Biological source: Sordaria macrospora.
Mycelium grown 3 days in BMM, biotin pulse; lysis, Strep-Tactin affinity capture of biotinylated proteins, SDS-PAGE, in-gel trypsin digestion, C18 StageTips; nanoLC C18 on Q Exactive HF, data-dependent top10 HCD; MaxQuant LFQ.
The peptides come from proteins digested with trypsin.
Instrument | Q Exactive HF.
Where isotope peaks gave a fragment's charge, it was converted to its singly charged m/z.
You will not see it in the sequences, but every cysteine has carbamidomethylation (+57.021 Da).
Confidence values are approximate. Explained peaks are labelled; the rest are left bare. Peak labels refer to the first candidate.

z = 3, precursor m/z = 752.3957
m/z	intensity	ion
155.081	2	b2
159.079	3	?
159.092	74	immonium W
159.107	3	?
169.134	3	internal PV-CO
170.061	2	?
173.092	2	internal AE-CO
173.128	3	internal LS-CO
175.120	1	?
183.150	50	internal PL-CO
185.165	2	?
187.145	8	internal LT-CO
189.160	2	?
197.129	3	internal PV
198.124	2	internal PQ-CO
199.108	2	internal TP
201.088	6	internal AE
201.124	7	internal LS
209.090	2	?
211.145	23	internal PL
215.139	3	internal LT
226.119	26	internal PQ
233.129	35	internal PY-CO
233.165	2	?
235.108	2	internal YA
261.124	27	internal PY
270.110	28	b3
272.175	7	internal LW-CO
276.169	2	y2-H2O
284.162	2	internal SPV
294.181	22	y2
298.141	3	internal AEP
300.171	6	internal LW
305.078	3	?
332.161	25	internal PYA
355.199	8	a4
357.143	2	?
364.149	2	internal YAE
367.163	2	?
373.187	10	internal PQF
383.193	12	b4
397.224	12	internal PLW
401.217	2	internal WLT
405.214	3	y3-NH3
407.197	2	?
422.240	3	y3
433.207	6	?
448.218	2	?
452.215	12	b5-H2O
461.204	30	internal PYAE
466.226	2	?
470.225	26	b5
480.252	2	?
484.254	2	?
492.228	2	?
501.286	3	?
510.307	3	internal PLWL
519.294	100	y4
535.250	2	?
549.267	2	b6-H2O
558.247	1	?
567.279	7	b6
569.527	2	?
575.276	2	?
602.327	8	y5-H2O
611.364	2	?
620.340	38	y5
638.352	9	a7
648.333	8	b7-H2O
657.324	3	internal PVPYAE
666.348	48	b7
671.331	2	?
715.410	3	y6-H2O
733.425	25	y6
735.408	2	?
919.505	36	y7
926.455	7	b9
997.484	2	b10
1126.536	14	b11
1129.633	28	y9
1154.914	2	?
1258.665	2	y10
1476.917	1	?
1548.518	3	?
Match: PGDLSPVPYAEPLWLTPQFK 0.99
Chemical formula: C109H159N23O29 | Error: -0.9 ppm | Explained intensity: 93% | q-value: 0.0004 | Neutral mass: 2254.165 Da